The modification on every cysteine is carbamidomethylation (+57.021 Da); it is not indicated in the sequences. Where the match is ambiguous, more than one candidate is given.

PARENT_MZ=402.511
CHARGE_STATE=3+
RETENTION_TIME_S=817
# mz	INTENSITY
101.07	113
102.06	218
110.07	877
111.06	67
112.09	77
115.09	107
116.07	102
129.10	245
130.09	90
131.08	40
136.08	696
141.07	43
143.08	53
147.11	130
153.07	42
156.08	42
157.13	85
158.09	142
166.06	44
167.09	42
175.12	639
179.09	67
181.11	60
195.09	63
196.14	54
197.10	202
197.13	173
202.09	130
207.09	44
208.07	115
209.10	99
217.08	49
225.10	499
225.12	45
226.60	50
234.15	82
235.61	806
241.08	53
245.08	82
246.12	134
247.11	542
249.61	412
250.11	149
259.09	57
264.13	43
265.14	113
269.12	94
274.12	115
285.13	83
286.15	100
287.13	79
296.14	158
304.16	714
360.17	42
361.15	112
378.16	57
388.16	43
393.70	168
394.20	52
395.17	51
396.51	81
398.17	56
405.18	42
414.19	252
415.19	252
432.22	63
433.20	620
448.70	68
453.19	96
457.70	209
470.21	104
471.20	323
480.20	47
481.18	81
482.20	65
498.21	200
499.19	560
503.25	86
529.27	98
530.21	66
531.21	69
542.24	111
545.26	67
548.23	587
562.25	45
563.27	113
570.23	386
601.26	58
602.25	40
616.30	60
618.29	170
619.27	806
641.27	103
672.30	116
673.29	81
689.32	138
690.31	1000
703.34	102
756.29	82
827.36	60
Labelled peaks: a_1 = 101.07, imm(E) = 102.06, imm(H) = 110.07, imm(R-NH3) = 112.09, AA-CO internal = 115.09, imm(Y) = 136.08, AA internal = 143.08, y_1-NH3 = 158.09, y_1 = 175.12, HA-CO internal = 181.11, SH-CO internal = 197.10, SH-H2O internal = 207.09, HA internal = 209.10, DE-CO internal = 217.08, SH internal = 225.10, EE-H2O internal = 241.08, DE internal = 245.08, b_4-H2O++ = 249.61, EE internal = 259.09, a_2 = 264.13, b_2-H2O = 274.12, b_5-H2O++ = 285.13, y_2-H2O = 286.15, y_2-NH3 = 287.13, SHA internal = 296.14, y_2 = 304.16, b_3-H2O = 361.15, b_7-H2O++ = 378.16, YSH internal = 388.16, HAAD internal = 395.17, precursor-H2O+++ = 396.51, y_7-H2O++ = 405.18, y_7++ = 414.19, y_3-H2O = 415.19, y_3 = 433.20, y_8-H2O++ = 448.70, y_8++ = 457.70, b_4-H2O = 498.21, b_4-NH3 = 499.19, y_4 = 548.23, b_5-NH3 = 570.23, y_5-H2O = 601.26, y_5 = 619.27, b_6-NH3 = 641.27, y_6-H2O = 672.30, y_6 = 690.31, b_7-NH3 = 756.29, y_7 = 827.36
Plausible peptides:
1. QYSHAADEER (very high)
Elemental formula: C49H72N16O20
Share of listed intensity explained: 66%
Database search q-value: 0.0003
Residues the ladder does not order: Q1-Y2

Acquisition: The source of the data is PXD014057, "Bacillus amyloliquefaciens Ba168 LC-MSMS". The material is from Bacillus amyloliquefaciens. The sample: strain: Ba168 (CGMCC 6462); material: culture supernatant proteins; medium: inorganic nitrogen medium (glucose, ammonium sulfate); time: 72 h; extract: ammonium sulfate precipitate, tryptic digest. Digestion protease: trypsin. The data come from Q Exactive.